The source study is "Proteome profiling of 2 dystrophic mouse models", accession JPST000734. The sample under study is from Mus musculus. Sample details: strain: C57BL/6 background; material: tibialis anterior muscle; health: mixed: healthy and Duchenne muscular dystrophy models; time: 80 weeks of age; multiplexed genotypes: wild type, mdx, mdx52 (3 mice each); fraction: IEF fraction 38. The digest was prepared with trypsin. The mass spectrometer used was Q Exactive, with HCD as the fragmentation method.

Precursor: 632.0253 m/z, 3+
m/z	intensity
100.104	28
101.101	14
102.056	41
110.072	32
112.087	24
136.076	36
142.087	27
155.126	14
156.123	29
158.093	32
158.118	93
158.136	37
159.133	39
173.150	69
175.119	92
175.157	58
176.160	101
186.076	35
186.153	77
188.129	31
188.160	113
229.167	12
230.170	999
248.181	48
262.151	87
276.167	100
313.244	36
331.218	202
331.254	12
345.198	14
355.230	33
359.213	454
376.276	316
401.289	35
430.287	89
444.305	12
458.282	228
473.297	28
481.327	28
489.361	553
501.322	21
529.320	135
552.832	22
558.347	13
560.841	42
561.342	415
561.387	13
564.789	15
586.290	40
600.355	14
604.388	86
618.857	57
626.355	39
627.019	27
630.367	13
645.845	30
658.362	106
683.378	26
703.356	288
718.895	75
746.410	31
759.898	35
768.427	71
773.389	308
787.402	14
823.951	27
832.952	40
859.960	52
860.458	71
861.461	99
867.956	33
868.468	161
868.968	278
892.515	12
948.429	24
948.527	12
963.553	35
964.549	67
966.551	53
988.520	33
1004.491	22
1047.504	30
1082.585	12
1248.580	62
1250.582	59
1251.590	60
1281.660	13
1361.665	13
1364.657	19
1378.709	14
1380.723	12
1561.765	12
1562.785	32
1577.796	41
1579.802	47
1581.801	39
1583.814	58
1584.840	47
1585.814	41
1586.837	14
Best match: [+229.1629]-EVAEN[+0.9840]C[+57.0215]K[+229.1629]DIK[+229.1629] 99%
Chemical formula: C73[13C]12H143N16[15N]3O26S
Error: +2.9 ppm
Backbone bonds with an ion: 9 of 9
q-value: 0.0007
Source protein: Isocitrate dehydrogenase [NAD] subunit alpha, mitochondrial (Idh3a, Q9D6R2)
Order not shown by the fragments: none
Fragment matches: 230.170 -> cleaved tag, 489.361 -> y2, 359.213 -> b1, 561.342 -> y5^2, 376.276 -> y1, 773.389 -> b5, 703.356 -> b8^2, 458.282 -> b2, 331.218 -> a1, 529.320 -> b3, 658.362 -> b4, 430.287 -> a2, 604.388 -> y3, 718.895 -> y8^2, 768.427 -> y9^2, 618.857 -> y6^2, 102.056 -> imm. E, 626.355 -> precursor-17^3, 759.898 -> b9^2, 746.410 -> C[+57.0215]K[+229.1629]DI internal, 645.845 -> b7^2, 481.327 -> y4^2, 683.378 -> y7^2, 552.832 -> y5-17^2, 501.322 -> a3, 630.367 -> a4